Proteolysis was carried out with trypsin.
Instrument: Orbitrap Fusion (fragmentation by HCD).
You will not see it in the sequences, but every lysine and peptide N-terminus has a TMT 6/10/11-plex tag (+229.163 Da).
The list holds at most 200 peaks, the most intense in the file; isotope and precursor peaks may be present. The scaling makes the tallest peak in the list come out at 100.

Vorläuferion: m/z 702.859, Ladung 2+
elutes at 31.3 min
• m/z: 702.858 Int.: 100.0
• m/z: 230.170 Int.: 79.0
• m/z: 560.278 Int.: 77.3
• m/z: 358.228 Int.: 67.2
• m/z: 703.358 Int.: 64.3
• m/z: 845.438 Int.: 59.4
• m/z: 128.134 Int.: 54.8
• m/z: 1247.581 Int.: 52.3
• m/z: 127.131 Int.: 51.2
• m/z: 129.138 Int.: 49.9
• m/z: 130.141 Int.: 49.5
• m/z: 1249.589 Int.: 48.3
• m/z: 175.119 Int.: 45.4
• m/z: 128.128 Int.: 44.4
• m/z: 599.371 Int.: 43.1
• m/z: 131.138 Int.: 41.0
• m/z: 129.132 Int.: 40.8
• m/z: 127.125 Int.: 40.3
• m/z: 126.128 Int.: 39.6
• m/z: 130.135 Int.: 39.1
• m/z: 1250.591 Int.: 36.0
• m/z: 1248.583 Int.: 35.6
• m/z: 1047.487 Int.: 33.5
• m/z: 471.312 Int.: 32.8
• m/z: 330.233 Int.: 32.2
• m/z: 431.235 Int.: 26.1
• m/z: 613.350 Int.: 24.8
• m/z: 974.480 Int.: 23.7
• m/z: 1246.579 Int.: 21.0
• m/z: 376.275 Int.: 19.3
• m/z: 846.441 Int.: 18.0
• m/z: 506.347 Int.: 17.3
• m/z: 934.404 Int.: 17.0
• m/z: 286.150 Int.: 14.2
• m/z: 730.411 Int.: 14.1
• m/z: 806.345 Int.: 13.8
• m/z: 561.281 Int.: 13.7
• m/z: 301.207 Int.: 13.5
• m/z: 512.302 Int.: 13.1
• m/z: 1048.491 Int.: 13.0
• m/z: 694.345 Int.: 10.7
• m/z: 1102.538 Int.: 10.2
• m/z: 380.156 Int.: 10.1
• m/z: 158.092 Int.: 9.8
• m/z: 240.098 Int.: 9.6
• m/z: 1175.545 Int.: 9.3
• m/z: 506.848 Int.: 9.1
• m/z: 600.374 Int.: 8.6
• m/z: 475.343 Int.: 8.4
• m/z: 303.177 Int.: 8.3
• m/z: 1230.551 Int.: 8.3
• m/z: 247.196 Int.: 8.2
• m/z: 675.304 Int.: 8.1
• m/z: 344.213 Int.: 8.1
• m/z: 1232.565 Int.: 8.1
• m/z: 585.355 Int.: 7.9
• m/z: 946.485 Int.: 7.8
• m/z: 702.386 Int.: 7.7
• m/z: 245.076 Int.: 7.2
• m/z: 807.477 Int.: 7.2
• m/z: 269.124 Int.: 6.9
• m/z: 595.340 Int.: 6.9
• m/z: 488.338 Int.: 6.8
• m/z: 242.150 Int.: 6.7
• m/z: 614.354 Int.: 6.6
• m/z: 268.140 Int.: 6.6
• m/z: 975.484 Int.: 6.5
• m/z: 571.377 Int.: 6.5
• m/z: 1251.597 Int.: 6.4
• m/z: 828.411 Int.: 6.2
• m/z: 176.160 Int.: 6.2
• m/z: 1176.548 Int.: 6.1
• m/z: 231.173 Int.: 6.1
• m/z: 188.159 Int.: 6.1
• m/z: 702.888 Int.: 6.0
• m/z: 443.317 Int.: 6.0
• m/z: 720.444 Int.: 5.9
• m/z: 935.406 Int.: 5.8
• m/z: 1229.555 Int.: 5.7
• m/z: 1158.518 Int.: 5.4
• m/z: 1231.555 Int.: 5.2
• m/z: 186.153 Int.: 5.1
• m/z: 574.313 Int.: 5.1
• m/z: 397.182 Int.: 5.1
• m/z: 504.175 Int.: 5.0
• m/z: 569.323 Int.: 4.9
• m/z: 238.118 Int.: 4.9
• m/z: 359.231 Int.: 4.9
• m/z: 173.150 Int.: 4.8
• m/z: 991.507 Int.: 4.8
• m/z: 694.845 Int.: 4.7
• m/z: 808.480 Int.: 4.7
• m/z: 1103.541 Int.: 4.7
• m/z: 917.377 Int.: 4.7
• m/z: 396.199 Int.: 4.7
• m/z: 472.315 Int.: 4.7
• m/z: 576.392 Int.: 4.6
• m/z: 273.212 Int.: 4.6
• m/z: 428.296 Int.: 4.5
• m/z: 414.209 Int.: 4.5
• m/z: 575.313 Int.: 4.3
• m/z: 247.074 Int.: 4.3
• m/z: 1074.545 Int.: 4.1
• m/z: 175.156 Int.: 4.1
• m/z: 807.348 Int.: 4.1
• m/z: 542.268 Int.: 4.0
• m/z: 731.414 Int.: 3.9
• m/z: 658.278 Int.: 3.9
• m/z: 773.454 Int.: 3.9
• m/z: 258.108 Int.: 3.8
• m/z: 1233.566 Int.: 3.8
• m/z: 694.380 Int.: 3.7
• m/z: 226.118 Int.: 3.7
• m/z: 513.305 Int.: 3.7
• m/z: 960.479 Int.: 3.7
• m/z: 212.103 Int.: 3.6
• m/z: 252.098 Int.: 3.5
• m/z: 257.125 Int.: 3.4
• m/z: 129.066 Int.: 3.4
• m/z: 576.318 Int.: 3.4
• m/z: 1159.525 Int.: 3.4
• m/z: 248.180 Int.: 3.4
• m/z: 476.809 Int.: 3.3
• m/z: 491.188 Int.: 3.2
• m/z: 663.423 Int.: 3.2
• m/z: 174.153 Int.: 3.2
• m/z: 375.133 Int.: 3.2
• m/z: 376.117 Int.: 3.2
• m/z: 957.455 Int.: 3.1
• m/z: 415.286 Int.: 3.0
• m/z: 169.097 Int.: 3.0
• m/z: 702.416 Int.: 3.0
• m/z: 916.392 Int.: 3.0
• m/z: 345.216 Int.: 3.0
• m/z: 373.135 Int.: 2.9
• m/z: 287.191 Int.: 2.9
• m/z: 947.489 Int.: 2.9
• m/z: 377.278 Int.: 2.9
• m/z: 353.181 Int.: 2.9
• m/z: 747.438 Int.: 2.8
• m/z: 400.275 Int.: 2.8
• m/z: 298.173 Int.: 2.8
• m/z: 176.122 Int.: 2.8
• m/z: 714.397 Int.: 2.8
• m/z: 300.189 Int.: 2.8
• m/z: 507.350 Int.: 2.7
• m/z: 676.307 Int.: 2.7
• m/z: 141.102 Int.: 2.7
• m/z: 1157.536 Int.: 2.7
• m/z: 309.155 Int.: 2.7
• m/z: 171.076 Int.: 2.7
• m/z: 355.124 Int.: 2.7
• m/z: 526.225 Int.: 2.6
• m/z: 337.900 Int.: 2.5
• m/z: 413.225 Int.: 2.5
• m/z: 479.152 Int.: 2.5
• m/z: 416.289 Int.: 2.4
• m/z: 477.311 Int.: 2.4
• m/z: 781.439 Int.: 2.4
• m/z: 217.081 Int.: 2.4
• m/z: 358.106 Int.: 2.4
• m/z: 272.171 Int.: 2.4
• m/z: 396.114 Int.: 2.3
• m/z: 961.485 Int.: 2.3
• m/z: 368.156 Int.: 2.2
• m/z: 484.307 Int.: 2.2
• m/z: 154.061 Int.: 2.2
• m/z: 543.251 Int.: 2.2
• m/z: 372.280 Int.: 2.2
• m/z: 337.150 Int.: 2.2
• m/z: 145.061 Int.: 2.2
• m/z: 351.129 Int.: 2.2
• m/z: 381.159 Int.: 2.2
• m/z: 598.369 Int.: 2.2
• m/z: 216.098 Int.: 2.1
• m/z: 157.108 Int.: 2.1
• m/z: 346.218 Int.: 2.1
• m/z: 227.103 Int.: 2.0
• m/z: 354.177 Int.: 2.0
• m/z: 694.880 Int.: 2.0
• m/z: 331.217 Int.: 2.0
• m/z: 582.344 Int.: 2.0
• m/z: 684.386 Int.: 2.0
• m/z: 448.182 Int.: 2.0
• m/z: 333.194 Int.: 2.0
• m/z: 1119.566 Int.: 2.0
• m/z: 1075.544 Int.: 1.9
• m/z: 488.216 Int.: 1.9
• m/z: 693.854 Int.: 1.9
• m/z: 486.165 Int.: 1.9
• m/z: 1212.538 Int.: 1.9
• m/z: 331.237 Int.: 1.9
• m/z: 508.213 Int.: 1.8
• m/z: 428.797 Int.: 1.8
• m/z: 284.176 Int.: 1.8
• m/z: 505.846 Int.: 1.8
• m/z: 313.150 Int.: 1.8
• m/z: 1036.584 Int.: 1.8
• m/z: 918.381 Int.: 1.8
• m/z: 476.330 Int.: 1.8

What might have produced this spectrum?
QLQMDEQQR
Probability: 99%
Alternative assignments: -

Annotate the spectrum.
y1	175.12
y2	303.18
y3	431.24
y4	560.28
y5	675.30
y6	806.35
y7	934.40
y8	1047.49
b1	358.23
b2	471.31
b3	599.37
b4	730.41
b5	845.44
b6	974.48
b7	1102.54
y1-H2O	157.11
y1-NH3	158.09
y2-NH3	286.15
y3-H2O	413.23
y3-NH3	414.21
y4-H2O	542.27
y4-NH3	543.25
y5-NH3	658.28
y7-H2O	916.39
y7-NH3	917.38
b3-NH3	582.34
b5-NH3	828.41
b6-NH3	957.46
a1	330.23
a2	443.32
a3	571.38
a4	702.42
a6	946.49
a7	1074.55
precursor-H2O++	693.85
precursor-NH3++	694.35
precursor++	702.86
internal DE-CO	217.08
internal EQ-H2O	240.10
internal LQ	242.15
internal DE	245.08
internal MD	247.07
internal QQ	257.13
internal EQ	258.11
internal DEQ-H2O	355.12
internal MDE-H2O	358.11
internal DEQ	373.14
internal QMD	375.13
internal MDE	376.12
internal LQMD	488.22
internal QMDE	504.18
cleaved tag	230.17
reporter ion	126.13
reporter ion	127.13
reporter ion	127.13
reporter ion	128.13
reporter ion	128.13
reporter ion	129.13
reporter ion	129.14
reporter ion	130.14
reporter ion	130.14
reporter ion	131.14
y1 M+1	176.12
cleaved tag M+1	231.17
a1 M+1	331.24
b1 M+1	359.23
b2 M+1	472.32
y4 M+1	561.28
b3 M+1	600.37
y5 M+1	676.31
precursor-NH3++ M+1	694.85
precursor++ M+1	703.36
b4 M+1	731.41
y6 M+1	807.35
b5 M+1	846.44
y7-NH3 M+1	918.38
y7 M+1	935.41
a6 M+1	947.49
b6 M+1	975.48
y8 M+1	1048.49
a7 M+1	1075.54
b7 M+1	1103.54

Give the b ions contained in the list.
b1, b2, b3, b4, b5, b6 and b7.